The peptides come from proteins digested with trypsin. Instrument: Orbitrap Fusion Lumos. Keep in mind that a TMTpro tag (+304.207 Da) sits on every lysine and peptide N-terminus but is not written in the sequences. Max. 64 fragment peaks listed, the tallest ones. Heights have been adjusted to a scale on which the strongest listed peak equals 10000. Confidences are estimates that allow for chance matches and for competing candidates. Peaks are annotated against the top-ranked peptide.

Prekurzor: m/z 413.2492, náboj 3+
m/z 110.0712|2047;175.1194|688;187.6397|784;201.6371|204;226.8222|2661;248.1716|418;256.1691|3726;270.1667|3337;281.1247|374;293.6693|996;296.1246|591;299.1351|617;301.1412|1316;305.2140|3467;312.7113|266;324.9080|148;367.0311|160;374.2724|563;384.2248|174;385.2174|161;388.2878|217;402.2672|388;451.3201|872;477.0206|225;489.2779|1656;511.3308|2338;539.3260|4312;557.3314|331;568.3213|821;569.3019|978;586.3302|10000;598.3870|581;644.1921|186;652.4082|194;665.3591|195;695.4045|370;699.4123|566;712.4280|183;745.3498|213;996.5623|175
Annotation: 175.1194: y1, 489.2779: y4, 586.3302: y5, 293.6693: y5++, 699.4123: y6, 402.2672: b1, 539.3260: b2, 270.1667: b2++, 652.4082: b3, 385.2174: y3-NH3, 568.3213: y5-H2O, 569.3019: y5-NH3, 374.2724: a1, 511.3308: a2, 281.1247: int PSN-H2O, 299.1351: int PSN, 110.0712: imm H, 305.2140: cleaved tag
Best candidate: PHIPSNLR
Confidence: 99%
Modifications: only the fixed ones | Molecular formula: C49[13C]7H93N15[15N]2O14 | Calculated monoisotopic mass: 1236.7263 Da | Mass error: -0.5 ppm | Share of listed intensity explained: 71% | Backbone bonds with an ion: 5 of 7 | Precursor neutral mass: 1236.726 Da | Peptide ends: one end was not made by the enzyme | Residues the ladder does not order: S5-L7